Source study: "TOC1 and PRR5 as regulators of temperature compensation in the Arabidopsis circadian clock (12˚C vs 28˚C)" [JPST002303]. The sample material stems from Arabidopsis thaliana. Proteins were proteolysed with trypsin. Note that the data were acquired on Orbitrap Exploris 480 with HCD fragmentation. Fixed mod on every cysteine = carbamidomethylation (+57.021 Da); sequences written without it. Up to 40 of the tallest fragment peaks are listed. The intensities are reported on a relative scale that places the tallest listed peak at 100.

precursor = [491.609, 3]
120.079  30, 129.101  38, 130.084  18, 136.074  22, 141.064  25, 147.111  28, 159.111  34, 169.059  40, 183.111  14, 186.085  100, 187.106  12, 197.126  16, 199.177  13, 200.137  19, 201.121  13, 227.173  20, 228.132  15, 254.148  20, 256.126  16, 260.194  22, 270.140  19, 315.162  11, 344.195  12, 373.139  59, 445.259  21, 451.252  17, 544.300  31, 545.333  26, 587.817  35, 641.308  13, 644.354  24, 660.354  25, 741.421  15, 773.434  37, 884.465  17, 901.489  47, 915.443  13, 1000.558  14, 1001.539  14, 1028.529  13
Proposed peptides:
- ANLSSVQIDRELK (confidence 99%)
Elemental formula: C62H109N19O22
Share of listed intensity explained: 54%
Bond coverage: 10 of 12
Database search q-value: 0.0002
Observed mass: 1471.805 Da
Order not shown by the fragments: A1-N2, R10-E11
Explained peaks: y1 147.111, y2 260.194, y4 545.333, y5 660.354, y6 773.434, y7 901.489, y7++ 451.252, y8 1000.558, y9++ 544.300, y10++ 587.817, y11++ 644.354, b2 186.085, y1-H2O 129.101, y1-NH3 130.084, y7-NH3 884.465, b2-NH3 169.059, internal NLS 315.162